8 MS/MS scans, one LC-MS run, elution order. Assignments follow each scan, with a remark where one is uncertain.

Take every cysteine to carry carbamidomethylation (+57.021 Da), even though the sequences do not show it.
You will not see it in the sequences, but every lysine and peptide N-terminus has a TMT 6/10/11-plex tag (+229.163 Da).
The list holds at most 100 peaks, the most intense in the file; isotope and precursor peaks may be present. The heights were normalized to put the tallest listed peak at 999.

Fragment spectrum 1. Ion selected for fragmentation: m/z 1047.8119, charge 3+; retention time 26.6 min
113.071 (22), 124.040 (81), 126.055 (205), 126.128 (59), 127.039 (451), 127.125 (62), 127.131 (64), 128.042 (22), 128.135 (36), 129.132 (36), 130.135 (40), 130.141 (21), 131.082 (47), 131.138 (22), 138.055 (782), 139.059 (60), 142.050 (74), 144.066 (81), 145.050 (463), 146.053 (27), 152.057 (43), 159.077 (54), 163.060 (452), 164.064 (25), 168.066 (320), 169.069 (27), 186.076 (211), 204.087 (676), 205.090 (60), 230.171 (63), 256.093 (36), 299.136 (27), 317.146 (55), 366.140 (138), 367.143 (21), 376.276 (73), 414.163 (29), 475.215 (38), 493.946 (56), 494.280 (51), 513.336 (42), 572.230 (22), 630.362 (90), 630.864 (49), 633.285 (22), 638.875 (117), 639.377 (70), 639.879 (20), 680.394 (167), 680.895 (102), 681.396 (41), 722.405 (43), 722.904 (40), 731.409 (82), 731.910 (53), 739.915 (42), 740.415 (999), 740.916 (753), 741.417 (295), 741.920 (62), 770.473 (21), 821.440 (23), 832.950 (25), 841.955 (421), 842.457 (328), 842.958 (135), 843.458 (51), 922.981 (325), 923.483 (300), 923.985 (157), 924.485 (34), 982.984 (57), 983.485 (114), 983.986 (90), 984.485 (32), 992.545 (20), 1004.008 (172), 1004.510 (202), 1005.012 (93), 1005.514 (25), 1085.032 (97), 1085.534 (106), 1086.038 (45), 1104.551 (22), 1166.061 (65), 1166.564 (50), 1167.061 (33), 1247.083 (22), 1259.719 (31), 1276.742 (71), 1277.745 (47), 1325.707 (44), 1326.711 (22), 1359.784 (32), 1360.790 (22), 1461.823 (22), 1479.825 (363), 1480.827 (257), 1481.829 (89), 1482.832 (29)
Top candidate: YNGSLHK, glycosylated (about 1865 Da of glycan, composition uncertain) [very likely, 90%]
Measured neutral mass: 3140.414 Da
Fragment annotation:
- 740.415: Y1^2
- 138.055: HexNAc fragment
- 740.916: Y1^2 iso1
- 204.087: HexNAc
- 841.955: Y2^2
- 1479.825: Y1
- 842.457: Y2^2 iso1
- 922.981: Y3^2
- 168.066: HexNAc-2H2O
- 923.483: Y3^2 iso1
- 741.417: Y1^2 iso2
- 1480.827: Y1 iso1
- 186.076: HexNAc-H2O
- 1004.510: Y4^2 iso1
- 1004.008: Y4^2
- 923.985: Y3^2 iso2
- 366.140: HexHexNAc
- 842.958: Y2^2 iso2
- 638.875: Y0^2
- 1085.534: Y5^2 iso1
- 1085.032: Y5^2
- 1005.012: Y4^2 iso2
- 1481.829: Y1 iso2
- 144.066: HexNAc fragment
- 376.276: y1
- 1276.742: Y0
- 639.377: Y0^2 iso1
- 127.131: tag reporter
- 230.171: whole tag
- 127.125: tag reporter
- 741.920: Y1^2 iso3
- 205.090: HexNAc iso1
- 139.059: HexNAc fragment iso1
- 126.128: tag reporter
- 493.946: Y1^3
- 843.458: Y2^2 iso3
- 494.280: Y1^3 iso1
- 1277.745: Y0 iso1
- 1086.038: Y5^2 iso2
- 513.336: y2
- 130.135: tag reporter
- 128.135: tag reporter
- 129.132: tag reporter
- 924.485: Y3^2 iso3
- 1482.832: Y1 iso3
- 169.069: HexNAc-2H2O iso1
- 1005.514: Y4^2 iso3
- 131.138: tag reporter
- 367.143: HexHexNAc iso1
- 770.473: y5
- 130.141: tag reporter
- 639.879: Y0^2 iso2

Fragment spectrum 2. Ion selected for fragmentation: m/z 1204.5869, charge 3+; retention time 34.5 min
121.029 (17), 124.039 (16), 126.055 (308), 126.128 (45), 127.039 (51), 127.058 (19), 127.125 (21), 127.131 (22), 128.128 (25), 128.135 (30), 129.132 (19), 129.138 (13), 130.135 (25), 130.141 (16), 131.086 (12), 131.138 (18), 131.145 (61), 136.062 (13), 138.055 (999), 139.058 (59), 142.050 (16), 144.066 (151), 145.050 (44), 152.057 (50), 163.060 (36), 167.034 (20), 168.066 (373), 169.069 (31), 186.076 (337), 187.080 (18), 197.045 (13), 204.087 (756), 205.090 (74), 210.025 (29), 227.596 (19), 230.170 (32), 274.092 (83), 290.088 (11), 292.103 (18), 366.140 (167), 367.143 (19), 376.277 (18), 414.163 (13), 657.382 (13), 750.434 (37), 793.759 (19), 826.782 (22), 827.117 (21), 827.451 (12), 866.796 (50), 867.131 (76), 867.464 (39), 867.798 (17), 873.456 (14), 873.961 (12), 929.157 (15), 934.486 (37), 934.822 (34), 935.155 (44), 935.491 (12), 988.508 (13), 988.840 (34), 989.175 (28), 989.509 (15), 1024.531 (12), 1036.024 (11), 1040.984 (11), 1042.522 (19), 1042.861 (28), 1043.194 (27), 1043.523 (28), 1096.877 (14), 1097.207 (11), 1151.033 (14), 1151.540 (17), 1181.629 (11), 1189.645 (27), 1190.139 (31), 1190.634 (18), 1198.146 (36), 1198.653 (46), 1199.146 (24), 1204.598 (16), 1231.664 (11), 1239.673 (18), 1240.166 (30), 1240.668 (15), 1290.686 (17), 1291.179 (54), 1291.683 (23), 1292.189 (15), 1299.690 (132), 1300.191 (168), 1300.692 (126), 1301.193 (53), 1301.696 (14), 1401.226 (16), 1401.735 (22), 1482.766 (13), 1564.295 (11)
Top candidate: GELQSENSSLTLSSSNRK carrying about 1216 Da of N-glycan of unsettled composition [very likely, 90%]
Measured neutral mass: 3610.739 Da
Fragment annotation:
- 138.055: HexNAc fragment
- 204.087: HexNAc
- 168.066: HexNAc-2H2O
- 186.076: HexNAc-H2O
- 1300.191: Y1^2 iso1
- 366.140: HexHexNAc
- 144.066: HexNAc fragment
- 1299.690: Y1^2
- 1300.692: Y1^2 iso2
- 867.131: Y1^3 iso1
- 205.090: HexNAc iso1
- 131.145: tag reporter
- 139.058: HexNAc fragment iso1
- 1301.193: Y1^2 iso3
- 866.796: Y1^3
- 1198.653: Y0^2 iso1
- 126.128: tag reporter
- 935.155: Y2^3 iso2
- 867.464: Y1^3 iso2
- 934.486: Y2^3
- 1198.146: Y0^2
- 988.840: Y3^3 iso1
- 934.822: Y2^3 iso1
- 230.170: whole tag
- 169.069: HexNAc-2H2O iso1
- 128.135: tag reporter
- 989.175: Y3^3 iso2
- 1042.861: Y4^3 iso1
- 1043.523: Y4^3 iso3
- 1043.194: Y4^3 iso2
- 128.128: tag reporter
- 130.135: tag reporter
- 1199.146: Y0^2 iso2
- 1401.735: Y2^2 iso1
- 127.131: tag reporter
- 127.125: tag reporter
- 367.143: HexHexNAc iso1
- 129.132: tag reporter
- 1042.522: Y4^3
- 376.277: y1
- 187.080: HexNAc-H2O iso1
- 131.138: tag reporter
- 867.798: Y1^3 iso3
- 130.141: tag reporter
- 1401.226: Y2^2
- 989.509: Y3^3 iso3
- 873.456: b6
- 657.382: b4
- 988.508: Y3^3
- 129.138: tag reporter
- 935.491: Y2^3 iso3

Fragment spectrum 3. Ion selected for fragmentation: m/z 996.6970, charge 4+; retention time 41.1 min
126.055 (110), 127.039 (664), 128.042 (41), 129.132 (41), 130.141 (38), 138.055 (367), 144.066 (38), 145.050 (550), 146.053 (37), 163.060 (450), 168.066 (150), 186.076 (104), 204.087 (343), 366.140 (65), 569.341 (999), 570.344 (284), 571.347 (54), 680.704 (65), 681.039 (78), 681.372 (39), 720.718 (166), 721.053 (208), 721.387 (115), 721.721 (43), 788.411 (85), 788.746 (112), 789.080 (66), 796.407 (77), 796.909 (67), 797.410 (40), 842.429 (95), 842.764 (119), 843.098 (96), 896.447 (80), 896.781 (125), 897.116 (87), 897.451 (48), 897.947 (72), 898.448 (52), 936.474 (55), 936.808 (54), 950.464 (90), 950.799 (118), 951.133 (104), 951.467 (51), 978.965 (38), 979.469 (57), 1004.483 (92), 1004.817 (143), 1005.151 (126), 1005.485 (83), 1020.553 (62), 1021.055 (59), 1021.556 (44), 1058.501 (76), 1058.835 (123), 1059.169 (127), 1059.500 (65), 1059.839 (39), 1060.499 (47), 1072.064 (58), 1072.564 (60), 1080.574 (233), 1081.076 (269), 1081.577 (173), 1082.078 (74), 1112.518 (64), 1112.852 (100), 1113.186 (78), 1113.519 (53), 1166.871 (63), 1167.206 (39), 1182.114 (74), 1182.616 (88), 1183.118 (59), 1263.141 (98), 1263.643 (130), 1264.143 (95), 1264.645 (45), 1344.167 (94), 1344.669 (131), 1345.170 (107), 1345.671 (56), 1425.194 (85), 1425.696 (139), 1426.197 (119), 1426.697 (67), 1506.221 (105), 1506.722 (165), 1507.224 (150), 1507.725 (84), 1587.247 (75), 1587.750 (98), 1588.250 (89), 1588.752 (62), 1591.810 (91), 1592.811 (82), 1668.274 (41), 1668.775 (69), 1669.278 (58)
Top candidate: FGVHFVN(+2026.69)RSDPSLPR [very likely, 90%]
Elemental formula: C162[13C]4H264N27[15N]O83 | Bonds covered: 1 of 14 | Measured neutral mass: 3982.759 Da
Fragment annotation:
- 569.341: y5
- 138.055: HexNAc fragment
- 204.087: HexNAc
- 570.344: y5 iso1
- 1081.076: Y1^2 iso1
- 1080.574: Y1^2
- 721.053: Y1^3 iso1
- 1081.577: Y1^2 iso2
- 720.718: Y1^3
- 168.066: HexNAc-2H2O
- 1425.696: Y5^2 iso1
- 1344.669: Y4^2 iso1
- 1263.643: Y3^2 iso1
- 896.781: Y4^3 iso1
- 1426.197: Y5^2 iso2
- 842.764: Y3^3 iso1
- 950.799: Y5^3 iso1
- 721.387: Y1^3 iso2
- 788.746: Y2^3 iso1
- 1345.170: Y4^2 iso2
- 951.133: Y5^3 iso2
- 186.076: HexNAc-H2O
- 1263.141: Y3^2
- 843.098: Y3^3 iso2
- 1264.143: Y3^2 iso2
- 842.429: Y3^3
- 1344.167: Y4^2
- 950.464: Y5^3
- 1182.616: Y2^2 iso1
- 897.116: Y4^3 iso2
- 788.411: Y2^3
- 1425.194: Y5^2
- 896.447: Y4^3
- 1082.078: Y1^2 iso3
- 1182.114: Y2^2
- 1426.697: Y5^2 iso3
- 789.080: Y2^3 iso2
- 366.140: HexHexNAc
- 1183.118: Y2^2 iso2
- 1345.671: Y4^2 iso3
- 571.347: y5 iso2
- 951.467: Y5^3 iso3
- 897.451: Y4^3 iso3
- 1264.645: Y3^2 iso3
- 721.721: Y1^3 iso3
- 129.132: tag reporter
- 144.066: HexNAc fragment
- 130.141: tag reporter

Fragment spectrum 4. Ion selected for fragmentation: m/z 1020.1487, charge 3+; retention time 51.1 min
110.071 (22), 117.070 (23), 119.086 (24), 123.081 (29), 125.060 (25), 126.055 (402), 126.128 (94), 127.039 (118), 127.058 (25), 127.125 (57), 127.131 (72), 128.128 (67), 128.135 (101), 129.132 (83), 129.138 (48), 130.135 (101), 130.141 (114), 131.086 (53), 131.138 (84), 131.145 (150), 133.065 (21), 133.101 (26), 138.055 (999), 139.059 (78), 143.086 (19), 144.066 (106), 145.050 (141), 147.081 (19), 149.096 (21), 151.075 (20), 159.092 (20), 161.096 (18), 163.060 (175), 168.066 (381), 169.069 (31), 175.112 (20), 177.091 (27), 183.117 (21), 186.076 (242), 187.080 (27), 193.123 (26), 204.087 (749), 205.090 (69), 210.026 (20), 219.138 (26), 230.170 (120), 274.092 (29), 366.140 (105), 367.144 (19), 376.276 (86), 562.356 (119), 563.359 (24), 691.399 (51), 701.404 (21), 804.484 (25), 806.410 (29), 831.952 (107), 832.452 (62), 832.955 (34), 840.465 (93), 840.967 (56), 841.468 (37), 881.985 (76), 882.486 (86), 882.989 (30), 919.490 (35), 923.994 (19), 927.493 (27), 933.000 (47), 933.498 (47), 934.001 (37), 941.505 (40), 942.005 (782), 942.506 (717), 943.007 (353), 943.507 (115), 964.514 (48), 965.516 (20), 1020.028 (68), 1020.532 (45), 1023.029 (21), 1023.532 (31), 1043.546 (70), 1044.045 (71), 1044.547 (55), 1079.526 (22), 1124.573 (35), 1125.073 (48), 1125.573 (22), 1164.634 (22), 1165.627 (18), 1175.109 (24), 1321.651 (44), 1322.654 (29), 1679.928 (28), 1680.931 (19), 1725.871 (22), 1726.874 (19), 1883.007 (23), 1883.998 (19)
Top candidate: ANTSICLEWK carrying about 1379 Da of N-glycan of unsettled composition [very likely, 90%]
Measured neutral mass: 3057.424 Da
Fragment annotation:
- 138.055: HexNAc fragment
- 942.005: Y1^2
- 204.087: HexNAc
- 942.506: Y1^2 iso1
- 168.066: HexNAc-2H2O
- 943.007: Y1^2 iso2
- 186.076: HexNAc-H2O
- 131.145: tag reporter
- 230.170: whole tag
- 562.356: y2
- 943.507: Y1^2 iso3
- 130.141: tag reporter
- 144.066: HexNAc fragment
- 366.140: HexHexNAc
- 128.135: tag reporter
- 130.135: tag reporter
- 126.128: tag reporter
- 840.465: Y0^2
- 376.276: y1
- 131.138: tag reporter
- 129.132: tag reporter
- 139.059: HexNAc fragment iso1
- 127.131: tag reporter
- 1044.045: Y2^2 iso1
- 1043.546: Y2^2
- 205.090: HexNAc iso1
- 128.128: tag reporter
- 127.125: tag reporter
- 840.967: Y0^2 iso1
- 1044.547: Y2^2 iso2
- 691.399: y3
- 129.138: tag reporter
- 1125.073: Y3^2 iso1
- 964.514: y5
- 841.468: Y0^2 iso2
- 1124.573: Y3^2
- 169.069: HexNAc-2H2O iso1
- 1679.928: Y0
- 187.080: HexNAc-H2O iso1
- 804.484: y4
- 563.359: y2 iso1
- 1883.007: Y1
- 1125.573: Y3^2 iso2
- 1164.634: y7
- 159.092: Imm-W
- 965.516: y5 iso1
- 367.144: HexHexNAc iso1
- 1883.998: Y1 iso1
- 1680.931: Y0 iso1
- 1165.627: y7 iso1

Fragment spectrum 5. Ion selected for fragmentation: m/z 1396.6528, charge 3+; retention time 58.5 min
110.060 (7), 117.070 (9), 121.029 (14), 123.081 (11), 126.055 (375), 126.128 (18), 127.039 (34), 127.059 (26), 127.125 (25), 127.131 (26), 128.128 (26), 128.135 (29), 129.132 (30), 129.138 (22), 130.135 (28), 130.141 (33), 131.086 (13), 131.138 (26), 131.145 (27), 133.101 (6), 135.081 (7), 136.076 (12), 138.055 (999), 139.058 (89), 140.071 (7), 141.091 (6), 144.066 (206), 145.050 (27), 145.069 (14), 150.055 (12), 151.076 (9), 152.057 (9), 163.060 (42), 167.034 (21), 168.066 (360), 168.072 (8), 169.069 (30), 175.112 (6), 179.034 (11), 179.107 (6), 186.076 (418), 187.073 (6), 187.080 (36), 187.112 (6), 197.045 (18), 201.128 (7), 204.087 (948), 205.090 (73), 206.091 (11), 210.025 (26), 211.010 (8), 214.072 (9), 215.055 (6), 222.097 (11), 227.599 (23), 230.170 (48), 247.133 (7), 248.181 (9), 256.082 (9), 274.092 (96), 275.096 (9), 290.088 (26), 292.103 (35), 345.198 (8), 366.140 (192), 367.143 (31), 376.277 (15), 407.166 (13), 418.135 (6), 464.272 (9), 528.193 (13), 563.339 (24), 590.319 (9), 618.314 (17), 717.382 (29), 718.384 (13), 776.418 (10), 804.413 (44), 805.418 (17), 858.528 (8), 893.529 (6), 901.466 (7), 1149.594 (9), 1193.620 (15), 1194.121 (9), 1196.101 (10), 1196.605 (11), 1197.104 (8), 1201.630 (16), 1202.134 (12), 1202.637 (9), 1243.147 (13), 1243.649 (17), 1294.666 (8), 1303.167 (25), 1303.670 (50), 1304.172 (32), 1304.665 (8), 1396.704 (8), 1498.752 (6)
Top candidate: unassigned
Measured neutral mass: 4186.937 Da

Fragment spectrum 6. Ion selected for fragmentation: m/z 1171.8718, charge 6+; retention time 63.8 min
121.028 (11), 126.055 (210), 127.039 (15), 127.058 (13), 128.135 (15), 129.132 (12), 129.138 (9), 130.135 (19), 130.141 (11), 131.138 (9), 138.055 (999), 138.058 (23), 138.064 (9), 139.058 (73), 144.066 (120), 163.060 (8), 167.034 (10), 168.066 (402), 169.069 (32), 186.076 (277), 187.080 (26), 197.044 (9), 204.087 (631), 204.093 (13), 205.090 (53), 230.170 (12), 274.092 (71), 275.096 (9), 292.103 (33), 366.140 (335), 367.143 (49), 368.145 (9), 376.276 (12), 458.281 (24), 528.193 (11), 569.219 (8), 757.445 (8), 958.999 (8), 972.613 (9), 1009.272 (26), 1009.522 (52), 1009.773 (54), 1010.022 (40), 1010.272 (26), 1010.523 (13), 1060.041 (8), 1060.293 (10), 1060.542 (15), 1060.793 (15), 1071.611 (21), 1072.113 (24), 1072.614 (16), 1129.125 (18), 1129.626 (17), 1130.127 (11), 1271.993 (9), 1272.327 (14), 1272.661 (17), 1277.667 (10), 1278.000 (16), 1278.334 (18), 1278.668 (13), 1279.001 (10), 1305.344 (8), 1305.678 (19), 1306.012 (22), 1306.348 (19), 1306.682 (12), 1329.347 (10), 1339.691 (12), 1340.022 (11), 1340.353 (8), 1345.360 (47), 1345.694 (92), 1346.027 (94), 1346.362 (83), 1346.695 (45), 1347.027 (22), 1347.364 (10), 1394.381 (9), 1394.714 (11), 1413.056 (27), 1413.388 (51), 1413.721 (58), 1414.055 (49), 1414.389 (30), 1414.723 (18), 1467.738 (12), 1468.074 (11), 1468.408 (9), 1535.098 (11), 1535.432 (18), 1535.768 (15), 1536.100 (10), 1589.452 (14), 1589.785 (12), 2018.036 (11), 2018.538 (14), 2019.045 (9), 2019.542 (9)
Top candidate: not identified
Measured neutral mass: 7025.187 Da

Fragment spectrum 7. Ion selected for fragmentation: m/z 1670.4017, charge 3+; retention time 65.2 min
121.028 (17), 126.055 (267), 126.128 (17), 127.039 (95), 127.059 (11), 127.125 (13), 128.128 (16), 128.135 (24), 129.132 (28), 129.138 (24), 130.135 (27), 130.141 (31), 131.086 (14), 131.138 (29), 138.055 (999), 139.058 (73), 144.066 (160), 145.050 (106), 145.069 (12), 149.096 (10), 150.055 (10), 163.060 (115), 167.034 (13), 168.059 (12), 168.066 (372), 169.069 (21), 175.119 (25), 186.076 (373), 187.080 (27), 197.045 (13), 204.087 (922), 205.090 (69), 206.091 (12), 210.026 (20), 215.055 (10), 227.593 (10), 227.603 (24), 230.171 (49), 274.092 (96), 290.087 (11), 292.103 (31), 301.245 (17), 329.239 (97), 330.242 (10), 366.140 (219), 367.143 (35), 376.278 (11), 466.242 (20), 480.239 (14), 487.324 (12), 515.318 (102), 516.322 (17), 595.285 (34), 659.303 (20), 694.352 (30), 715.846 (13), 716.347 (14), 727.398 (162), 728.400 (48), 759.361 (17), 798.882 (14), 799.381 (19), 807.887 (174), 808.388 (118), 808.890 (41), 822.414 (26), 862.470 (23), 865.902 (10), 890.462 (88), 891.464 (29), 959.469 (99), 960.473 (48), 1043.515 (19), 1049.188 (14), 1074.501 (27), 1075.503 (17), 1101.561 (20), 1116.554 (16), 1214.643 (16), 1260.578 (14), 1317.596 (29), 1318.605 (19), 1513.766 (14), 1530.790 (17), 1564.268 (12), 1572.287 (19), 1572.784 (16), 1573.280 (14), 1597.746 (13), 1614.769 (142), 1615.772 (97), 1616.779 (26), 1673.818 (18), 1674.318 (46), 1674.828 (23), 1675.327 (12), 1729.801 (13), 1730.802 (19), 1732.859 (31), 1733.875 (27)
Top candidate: VWPDYPNITVDPSLGWDHQVEQYR carrying about 1865 Da of N-glycan of unsettled composition, taking the precursor as the M+1 isotope peak [very likely, 90%]
Measured neutral mass: 5008.183 Da
Fragment annotation:
- 138.055: HexNAc fragment
- 204.087: HexNAc
- 186.076: HexNAc-H2O
- 168.066: HexNAc-2H2O
- 366.140: HexHexNAc
- 807.887: y13^2
- 727.398: b4
- 144.066: HexNAc fragment
- 1614.769: y13
- 808.388: y13^2 iso1
- 515.318: b2
- 959.469: y7
- 1615.772: y13 iso1
- 329.239: b1
- 890.462: b5
- 139.058: HexNAc fragment iso1
- 205.090: HexNAc iso1
- 230.171: whole tag
- 728.400: b4 iso1
- 960.473: y7 iso1
- 1674.318: Y1^2 iso1
- 808.890: y13^2 iso2
- 367.143: HexHexNAc iso1
- 595.285: y4
- 130.141: tag reporter
- 694.352: y5
- 891.464: b5 iso1
- 1317.596: y10
- 131.138: tag reporter
- 129.132: tag reporter
- 1074.501: y8
- 187.080: HexNAc-H2O iso1
- 130.135: tag reporter
- 822.414: y6
- 1616.779: y13 iso2
- 175.119: y1
- 129.138: tag reporter
- 128.135: tag reporter
- 862.470: a5
- 1674.828: Y1^2 iso2
- 169.069: HexNAc-2H2O iso1
- 1101.561: b7
- 466.242: y3
- 659.303: y10^2
- 1318.605: y10 iso1
- 799.381: y13-17^2
- 1572.287: Y0^2
- 1730.802: y14 iso1
- 1673.818: Y1^2
- 1075.503: y8 iso1
- 759.361: y12^2
- 126.128: tag reporter
- 301.245: a1
- 516.322: b2 iso1
- 128.128: tag reporter
- 1572.784: Y0^2 iso1
- 1214.643: b8
- 1260.578: y9
- 480.239: y7^2
- 716.347: y11^2 iso1
- 798.882: y13-18^2
- 1573.280: Y0^2 iso2
- 715.846: y11^2
- 127.125: tag reporter
- 1597.746: y13-17
- 1729.801: y14
- 1675.327: Y1^2 iso3
- 145.069: HexNAc fragment iso1
- 487.324: a2
- 330.242: b1 iso1

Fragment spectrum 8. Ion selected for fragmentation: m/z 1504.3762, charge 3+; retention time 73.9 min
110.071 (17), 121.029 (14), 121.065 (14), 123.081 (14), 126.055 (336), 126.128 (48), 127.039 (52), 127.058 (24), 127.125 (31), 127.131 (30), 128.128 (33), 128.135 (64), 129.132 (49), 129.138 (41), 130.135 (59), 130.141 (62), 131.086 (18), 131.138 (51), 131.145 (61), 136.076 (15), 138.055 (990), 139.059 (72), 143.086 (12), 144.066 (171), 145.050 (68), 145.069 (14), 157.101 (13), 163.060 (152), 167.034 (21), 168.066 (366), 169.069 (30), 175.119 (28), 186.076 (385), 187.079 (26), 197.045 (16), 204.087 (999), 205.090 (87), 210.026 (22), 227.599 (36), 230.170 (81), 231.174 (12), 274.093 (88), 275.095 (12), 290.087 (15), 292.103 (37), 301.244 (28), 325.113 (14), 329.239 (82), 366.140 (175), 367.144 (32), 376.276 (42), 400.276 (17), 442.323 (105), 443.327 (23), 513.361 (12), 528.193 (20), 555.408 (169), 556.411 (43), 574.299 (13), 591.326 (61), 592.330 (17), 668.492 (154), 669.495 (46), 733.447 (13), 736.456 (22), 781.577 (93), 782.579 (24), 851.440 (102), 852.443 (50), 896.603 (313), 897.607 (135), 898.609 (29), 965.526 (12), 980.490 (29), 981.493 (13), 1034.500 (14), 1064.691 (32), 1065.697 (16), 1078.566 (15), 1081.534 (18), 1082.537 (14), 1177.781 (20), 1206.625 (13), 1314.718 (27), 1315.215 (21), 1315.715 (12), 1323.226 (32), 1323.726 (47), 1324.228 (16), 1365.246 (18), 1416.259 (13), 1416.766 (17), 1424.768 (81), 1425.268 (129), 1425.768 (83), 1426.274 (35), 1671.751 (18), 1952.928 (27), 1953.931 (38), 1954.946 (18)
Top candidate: VILILDPAISGNETEPYPAFTR, glycosylated (about 1865 Da of glycan, composition uncertain), taking the precursor as the M+1 isotope peak [very likely, 90%]
Measured neutral mass: 4510.107 Da
Fragment annotation:
- 204.087: HexNAc
- 138.055: HexNAc fragment
- 186.076: HexNAc-H2O
- 168.066: HexNAc-2H2O
- 896.603: b6
- 366.140: HexHexNAc
- 144.066: HexNAc fragment
- 555.408: b3
- 668.492: b4
- 897.607: b6 iso1
- 1425.268: Y1^2 iso1
- 442.323: b2
- 851.440: y7
- 781.577: b5
- 205.090: HexNAc iso1
- 1425.768: Y1^2 iso2
- 329.239: b1
- 230.170: whole tag
- 1424.768: Y1^2
- 139.059: HexNAc fragment iso1
- 128.135: tag reporter
- 130.141: tag reporter
- 131.145: tag reporter
- 591.326: y5
- 130.135: tag reporter
- 131.138: tag reporter
- 852.443: y7 iso1
- 129.132: tag reporter
- 126.128: tag reporter
- 1323.726: Y0^2 iso1
- 669.495: b4 iso1
- 556.411: b3 iso1
- 129.138: tag reporter
- 1426.274: Y1^2 iso3
- 128.128: tag reporter
- 367.144: HexHexNAc iso1
- 1323.226: Y0^2
- 1064.691: b8
- 127.125: tag reporter
- 127.131: tag reporter
- 169.069: HexNAc-2H2O iso1
- 980.490: y8
- 898.609: b6 iso2
- 301.244: a1
- 175.119: y1
- 187.079: HexNAc-H2O iso1
- 782.579: b5 iso1
- 443.327: b2 iso1
- 528.193: Hex2HexNAc
- 1177.781: b9
- 1081.534: y9
- 592.330: y5 iso1
- 1324.228: Y0^2 iso2
- 1065.697: b8 iso1
- 136.076: Imm-Y
- 145.069: HexNAc fragment iso1
- 1082.537: y9 iso1
- 574.299: y5-17
- 981.493: y8 iso1
- 231.174: whole tag iso1

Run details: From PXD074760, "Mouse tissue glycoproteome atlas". Sample species: Mus musculus. This study builds a tissue-resolved N-glycoproteome and proteome atlas of adult male and female C57BL/6N mice across 19 tissues to find sex-linked glycosylation differences. For each tissue, digests from five male and five female mice plus a pooled reference were TMT11plex-labelled, then analysed as HILIC-enriched glycopeptide and unenriched peptide fractions. RIPA lysis, acetone precipitation, reduction/alkylation, trypsin digestion, TMT11plex labelling per tissue (5 male, 5 female, pooled reference), ZIC-HILIC glycopeptide enrichment; nanoLC on Aurora column, Orbitrap Exploris 240, positive DDA, stepped HCD for glycopeptides. Sample conditions: strain: C57BL/6N; material: small intestine; extract: glycopeptide enriched (ZIC-HILIC); sex: 5 male and 5 female mice plus pooled reference in one TMT set. The proteins had been digested by trypsin. Spectra from Orbitrap Exploris 240, fragmentation method HCD.